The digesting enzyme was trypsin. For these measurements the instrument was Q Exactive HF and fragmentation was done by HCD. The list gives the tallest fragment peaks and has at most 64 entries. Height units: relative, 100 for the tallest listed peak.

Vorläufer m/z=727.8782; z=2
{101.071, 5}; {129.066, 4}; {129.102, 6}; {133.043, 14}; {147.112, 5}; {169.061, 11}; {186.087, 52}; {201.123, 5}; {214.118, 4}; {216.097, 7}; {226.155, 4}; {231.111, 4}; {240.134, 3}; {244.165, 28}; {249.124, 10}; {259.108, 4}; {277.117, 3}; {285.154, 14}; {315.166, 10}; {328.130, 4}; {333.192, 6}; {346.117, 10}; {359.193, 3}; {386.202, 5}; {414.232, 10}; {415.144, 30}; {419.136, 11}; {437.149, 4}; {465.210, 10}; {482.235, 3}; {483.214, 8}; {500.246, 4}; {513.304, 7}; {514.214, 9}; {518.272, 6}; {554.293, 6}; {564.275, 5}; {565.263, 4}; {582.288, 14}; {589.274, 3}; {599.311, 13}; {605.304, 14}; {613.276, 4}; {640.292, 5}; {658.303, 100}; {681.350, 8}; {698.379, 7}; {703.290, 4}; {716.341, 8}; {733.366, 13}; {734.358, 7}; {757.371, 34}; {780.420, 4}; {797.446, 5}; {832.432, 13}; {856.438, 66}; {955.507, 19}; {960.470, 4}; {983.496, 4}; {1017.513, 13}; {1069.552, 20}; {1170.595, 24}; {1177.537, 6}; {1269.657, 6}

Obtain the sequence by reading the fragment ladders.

Precursor m/z = 727.8782, charge = 2+, neutral mass = 1453.742 Da.

For the y series, read from the C-terminus and start from water plus a proton (19.018):
y1 147.112: +128.094 = K
y2 244.165: +97.053 = P
y3 359.193: +115.028 = D
y 658.303: +299.110 = unidentified residues
y 757.371: +99.068 = V
y 856.438: +99.067 = V
y 955.507: +99.069 = V
y 1069.552: +114.045 = N
y 1170.595: +101.043 = T
y 1269.657: +99.062 = V
Step from the last y ion to MH+: 185.09 = a mass that would fit A + N, or G + Q

The b ions, taken from the N-terminus, build up from a proton (1.007):
b2 186.087: +185.080 = a mass that would fit A + N, or G + Q
b3 285.154: +99.067 = V
b4 386.202: +101.048 = T
b5 500.246: +114.044 = N
b6 599.311: +99.065 = V
b7 698.379: +99.068 = V
b8 797.446: +99.067 = V

So far the sequence reads [gap 185.080]VTNVVV[gap 299.110]DPK, with masses in place of the unread parts.

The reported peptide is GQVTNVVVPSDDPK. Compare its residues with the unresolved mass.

185.080: GQ, 185.080 by calculation
299.110: PSD, 299.112 by calculation
The whole peptide comes to 1453.741 Da, against 1453.742 measured.

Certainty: 0.99
Annotated peaks: {"101.071": "immonium Q", "129.102": "y1-H2O", "147.112": "y1", "169.061": "b2-NH3", "186.087": "b2", "201.123": "internal VT", "214.118": "internal NV", "216.097": "internal TN", "226.155": "y2-H2O", "244.165": "y2", "285.154": "b3", "315.166": "internal VTN", "359.193": "y3", "386.202": "b4", "414.232": "internal VTNV", "415.144": "internal PSDD", "482.235": "b5-H2O", "483.214": "b5-NH3", "500.246": "b5", "582.288": "b6-NH3", "599.311": "b6", "640.292": "y6-H2O", "658.303": "y6", "681.350": "b7-NH3", "698.379": "b7", "757.371": "y7", "780.420": "b8-NH3", "797.446": "b8", "856.438": "y8", "955.507": "y9", "1069.552": "y10", "1170.595": "y11", "1269.657": "y12"}